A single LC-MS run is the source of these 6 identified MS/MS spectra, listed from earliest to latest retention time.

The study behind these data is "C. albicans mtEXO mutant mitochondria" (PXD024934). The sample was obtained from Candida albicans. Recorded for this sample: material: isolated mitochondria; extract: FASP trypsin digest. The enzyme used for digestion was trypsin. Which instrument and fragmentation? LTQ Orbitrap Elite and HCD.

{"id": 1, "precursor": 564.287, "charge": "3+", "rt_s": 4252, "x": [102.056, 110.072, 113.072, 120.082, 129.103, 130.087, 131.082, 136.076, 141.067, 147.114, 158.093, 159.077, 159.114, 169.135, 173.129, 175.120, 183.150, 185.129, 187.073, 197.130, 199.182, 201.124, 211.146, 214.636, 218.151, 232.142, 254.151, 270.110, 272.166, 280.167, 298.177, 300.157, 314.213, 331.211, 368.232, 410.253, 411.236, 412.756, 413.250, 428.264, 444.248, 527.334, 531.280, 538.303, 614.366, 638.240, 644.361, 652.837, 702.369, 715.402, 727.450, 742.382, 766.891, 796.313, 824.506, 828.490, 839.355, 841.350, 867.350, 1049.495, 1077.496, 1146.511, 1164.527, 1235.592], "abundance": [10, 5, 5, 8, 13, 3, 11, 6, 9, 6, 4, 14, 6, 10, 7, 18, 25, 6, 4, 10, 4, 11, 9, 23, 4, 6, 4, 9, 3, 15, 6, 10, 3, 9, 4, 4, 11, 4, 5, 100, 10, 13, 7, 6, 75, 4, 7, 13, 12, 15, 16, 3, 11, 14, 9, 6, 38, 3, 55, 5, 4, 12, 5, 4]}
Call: GTEVNDTGAPISVPVGR, carrying a sodium ion in place of a proton (+21.982 Da) at an undetermined site, probability 90%
Observed mass: 1689.839 Da
Explained peaks: {"428.26": "y4+", "614.37": "y6+", "867.35": "b9+", "839.36": "a9+", "183.15": "int(PI-CO)", "214.64": "y4++", "175.12": "y1+", "727.45": "y7+", "280.17": "int(PIS-H2O)", "796.31": "b8+", "159.08": "b2+", "527.33": "y5+", "652.84": "y13++", "1146.51": "b12-H2O+", "702.37": "y14++", "201.12": "int(IS)", "131.08": "a2+", "766.89": "y15++", "411.24": "y4-NH3+", "169.14": "int(VP-CO)", "102.06": "immonium E", "197.13": "int(VP)", "141.07": "b2-H2O+", "331.21": "y3+", "270.11": "b3-H2O+", "824.51": "y8+", "211.15": "int(PI)", "173.13": "int(IS-CO)", "232.14": "y2+", "298.18": "int(PIS)", "1164.53": "b12+", "1049.50": "a11+", "1077.50": "b11+", "412.76": "y8++", "410.25": "y4-H2O+", "638.24": "b6+", "158.09": "y1-NH3+", "254.15": "int(PVG)"}

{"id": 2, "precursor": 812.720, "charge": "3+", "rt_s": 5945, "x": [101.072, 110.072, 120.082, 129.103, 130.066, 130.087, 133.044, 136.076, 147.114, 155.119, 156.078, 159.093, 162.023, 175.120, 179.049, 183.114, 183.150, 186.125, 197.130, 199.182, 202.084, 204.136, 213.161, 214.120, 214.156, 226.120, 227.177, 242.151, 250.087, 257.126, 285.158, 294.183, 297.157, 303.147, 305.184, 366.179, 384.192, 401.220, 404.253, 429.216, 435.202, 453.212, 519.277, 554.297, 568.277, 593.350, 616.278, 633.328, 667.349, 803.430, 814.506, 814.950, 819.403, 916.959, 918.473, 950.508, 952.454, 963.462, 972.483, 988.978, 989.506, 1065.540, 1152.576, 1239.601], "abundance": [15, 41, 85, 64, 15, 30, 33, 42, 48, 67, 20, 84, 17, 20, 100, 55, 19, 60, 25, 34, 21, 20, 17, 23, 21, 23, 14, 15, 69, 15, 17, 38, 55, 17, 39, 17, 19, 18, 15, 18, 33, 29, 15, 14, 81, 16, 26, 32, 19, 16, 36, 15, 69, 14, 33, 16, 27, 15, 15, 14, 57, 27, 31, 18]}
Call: NVC[Carbamidomethyl]HGSDSVESANKEIDLWFK via the M+1 peak, probability 85% or NVC[Carbamidomethyl]HGSDSVESAN[Deamidated]KEIDLWFK, probability 5%
The extra dalton could be deamidation or an isotope peak.
Modifications: carbamidomethylation on C3; Calculated mass: 2434.1223 Da; Observed mass: 2435.138 Da (M+1 peak); Order taken from the database: N1-V2, C3-K14, E15-D17, L18-W19
Explained peaks for the first candidate: {"120.08": "immonium F", "159.09": "immonium W", "129.10": "y1-H2O+", "186.13": "a2+", "147.11": "y1+", "110.07": "immonium H", "294.18": "y2+", "133.04": "immonium C(cam)", "130.09": "y1-NH3+", "214.12": "b2+", "667.35": "y11-NH3++", "401.22": "int(SANK)", "950.51": "y7+", "593.35": "y4+"}

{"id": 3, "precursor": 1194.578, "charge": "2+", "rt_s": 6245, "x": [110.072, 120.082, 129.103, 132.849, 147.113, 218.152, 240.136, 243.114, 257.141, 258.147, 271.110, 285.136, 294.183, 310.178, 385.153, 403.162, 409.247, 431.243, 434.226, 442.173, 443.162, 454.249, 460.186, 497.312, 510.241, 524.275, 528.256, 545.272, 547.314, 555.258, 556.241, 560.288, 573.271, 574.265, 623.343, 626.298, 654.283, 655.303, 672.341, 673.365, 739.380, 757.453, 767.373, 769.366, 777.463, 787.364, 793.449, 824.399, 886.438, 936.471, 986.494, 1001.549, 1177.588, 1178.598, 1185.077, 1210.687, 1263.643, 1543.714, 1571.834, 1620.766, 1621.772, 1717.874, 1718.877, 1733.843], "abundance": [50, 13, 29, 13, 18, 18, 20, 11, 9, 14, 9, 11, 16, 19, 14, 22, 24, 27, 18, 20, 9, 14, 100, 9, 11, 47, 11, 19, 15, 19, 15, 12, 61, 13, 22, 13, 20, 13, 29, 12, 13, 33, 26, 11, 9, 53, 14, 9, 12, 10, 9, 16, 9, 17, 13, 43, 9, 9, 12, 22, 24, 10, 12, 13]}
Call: ATAGDTHLGGQDFDTNLLEHFK via the M+1 peak, probability 99%
Modifications: none; Calculated mass: 2386.1190 Da; Observed mass: 2387.141 Da (M+1 peak); Order taken from the database: A1-D5, T6-H7, G10-D12, F13-D14, T15-L17
Explained peaks: {"110.07": "immonium H", "129.10": "y1-H2O+", "431.24": "y3+", "767.37": "b8+", "1621.77": "y14+ isotope", "1620.77": "y14+", "654.28": "b7+", "147.11": "y1+", "294.18": "y2+", "1001.55": "y8+", "739.38": "a8+", "1733.84": "y15+", "1185.08": "p-H2O++", "120.08": "immonium F", "673.37": "y5+", "560.29": "y4+", "824.40": "b9+", "986.49": "y17++", "1263.64": "y10+"}

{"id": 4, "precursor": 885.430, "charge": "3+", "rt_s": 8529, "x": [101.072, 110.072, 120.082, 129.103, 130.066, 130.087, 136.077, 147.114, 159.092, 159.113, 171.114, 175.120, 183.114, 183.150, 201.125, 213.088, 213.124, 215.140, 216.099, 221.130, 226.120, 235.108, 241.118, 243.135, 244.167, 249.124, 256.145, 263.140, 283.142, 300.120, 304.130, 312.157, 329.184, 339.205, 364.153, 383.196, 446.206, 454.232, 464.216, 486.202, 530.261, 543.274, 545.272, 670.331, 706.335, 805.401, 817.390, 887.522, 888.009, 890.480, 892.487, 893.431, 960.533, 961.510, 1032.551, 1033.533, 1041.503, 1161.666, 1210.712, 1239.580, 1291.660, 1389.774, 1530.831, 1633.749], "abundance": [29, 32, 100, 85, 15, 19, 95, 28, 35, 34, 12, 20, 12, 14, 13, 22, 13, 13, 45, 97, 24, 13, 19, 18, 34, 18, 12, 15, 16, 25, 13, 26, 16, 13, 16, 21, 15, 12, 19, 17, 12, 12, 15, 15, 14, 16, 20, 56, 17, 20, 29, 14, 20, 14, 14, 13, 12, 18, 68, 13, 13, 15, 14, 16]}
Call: SVPDSWIAYPWESTDIVYHQMK via the M+2 peak, probability 85%
Modifications: none; Calculated mass: 2651.2366 Da; Observed mass: 2653.268 Da (M+2 peak); Order taken from the database: S1-Y9, P10-T14, D15-I16, H19-M21
Explained peaks: {"136.08": "immonium Y", "129.10": "y1-H2O+", "159.09": "immonium W", "159.11": "a2+", "110.07": "immonium H", "101.07": "immonium Q", "147.11": "y1+", "312.16": "int(VPD)", "300.12": "int(PDS)", "817.39": "y13++", "130.09": "y1-NH3+", "486.20": "int(PDSW)", "805.40": "y6+", "1633.75": "y13+", "706.34": "y5+", "1033.53": "y8+", "543.27": "y4+"}

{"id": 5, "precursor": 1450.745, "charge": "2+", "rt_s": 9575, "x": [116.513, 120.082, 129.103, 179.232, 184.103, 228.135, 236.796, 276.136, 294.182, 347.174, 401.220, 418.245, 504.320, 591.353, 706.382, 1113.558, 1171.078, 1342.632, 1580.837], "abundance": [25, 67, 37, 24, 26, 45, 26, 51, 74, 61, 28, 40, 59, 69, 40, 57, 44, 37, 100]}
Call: FAGAVLDGLAGEKDVIEC[Carbamidomethyl]TFVDSPLFK via the M+2 peak, probability 90%
Modifications: carbamidomethylation on C18; Calculated mass: 2897.4521 Da; Observed mass: 2899.475 Da (M+2 peak); Order taken from the database: F1-G3, V5-I16, E17-V21, P24-L25, F26-K27
Explained peaks: {"294.18": "y2+", "591.35": "y5+", "120.08": "immonium F", "347.17": "b4+", "504.32": "y4+", "276.14": "b3+", "228.14": "int(GAV)", "706.38": "y6+", "1342.63": "y11+", "129.10": "y1-H2O+"}

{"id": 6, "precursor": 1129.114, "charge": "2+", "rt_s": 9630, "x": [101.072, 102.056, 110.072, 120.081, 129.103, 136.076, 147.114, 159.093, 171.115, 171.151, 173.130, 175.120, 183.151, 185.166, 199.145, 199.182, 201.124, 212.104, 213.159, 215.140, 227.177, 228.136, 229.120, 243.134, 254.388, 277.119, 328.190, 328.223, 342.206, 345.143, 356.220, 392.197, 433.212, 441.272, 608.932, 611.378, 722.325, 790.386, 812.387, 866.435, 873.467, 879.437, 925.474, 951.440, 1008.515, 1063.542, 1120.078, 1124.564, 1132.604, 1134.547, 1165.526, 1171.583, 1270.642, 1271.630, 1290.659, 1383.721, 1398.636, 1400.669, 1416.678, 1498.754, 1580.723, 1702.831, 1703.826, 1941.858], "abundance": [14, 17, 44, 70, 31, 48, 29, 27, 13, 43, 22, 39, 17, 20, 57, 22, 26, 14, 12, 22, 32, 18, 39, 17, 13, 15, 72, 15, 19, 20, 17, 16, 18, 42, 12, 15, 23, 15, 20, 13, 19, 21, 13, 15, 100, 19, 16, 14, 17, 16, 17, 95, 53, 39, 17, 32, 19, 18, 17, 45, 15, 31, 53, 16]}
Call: VVELLGFDIVYPVTGQTYSR via the M+1 peak, probability 90%
Modifications: none; Calculated mass: 2255.1838 Da; Observed mass: 2256.213 Da (M+1 peak); Order taken from the database: P12-V13, T14-S19
Explained peaks: {"1008.52": "y9+", "1171.58": "y10+", "328.19": "b3+", "120.08": "immonium F", "199.15": "b2+", "1270.64": "y11+", "1703.83": "y15+ isotope", "136.08": "immonium Y", "1498.75": "y13+", "171.15": "a2+", "441.27": "b4+", "175.12": "y1+", "229.12": "int(VE)", "227.18": "int(LL)", "1383.72": "y12+", "1702.83": "y15+", "201.12": "int(VT)", "173.13": "int(VT-CO)", "215.14": "int(EL-CO)", "199.18": "int(LL-CO)", "185.17": "int(IV-CO)", "812.39": "y7+", "873.47": "b8+", "342.21": "int(VEL)", "433.21": "int(LGFD)", "243.13": "int(EL)", "102.06": "immonium E", "356.22": "int(ELL)", "1120.08": "p-NH3++", "611.38": "b6+", "101.07": "immonium Q", "171.12": "int(LG)", "213.16": "int(IV)"}